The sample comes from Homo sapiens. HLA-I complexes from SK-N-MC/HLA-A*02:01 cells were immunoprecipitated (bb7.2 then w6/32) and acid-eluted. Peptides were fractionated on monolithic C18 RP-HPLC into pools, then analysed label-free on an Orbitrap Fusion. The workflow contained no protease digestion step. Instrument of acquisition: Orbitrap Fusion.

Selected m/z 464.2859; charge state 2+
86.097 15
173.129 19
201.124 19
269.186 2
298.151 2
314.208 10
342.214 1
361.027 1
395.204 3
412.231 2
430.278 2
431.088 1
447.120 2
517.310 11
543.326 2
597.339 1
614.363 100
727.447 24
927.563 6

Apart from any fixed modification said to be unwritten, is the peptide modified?
None.

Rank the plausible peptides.
SLLPSARLA (99%)

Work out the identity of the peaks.
430.278 is y4, 517.310 is y5, 614.363 is y6, 727.447 is y7, 201.124 is b2, 314.208 is b3, 342.214 is y3-NH3, 597.339 is y6-NH3, 173.129 is a2, 927.563 is p, 412.231 is int(PSAR), 86.097 is imm L/I

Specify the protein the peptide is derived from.
A disintegrin and metalloproteinase with thrombospondin motifs 4 (ADAMTS4, O75173), residues 44 to 52.

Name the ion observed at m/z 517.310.
The ion y5 gives the peak at m/z 517.310; it corresponds to the last 5 residues (SARLA), charge 1+.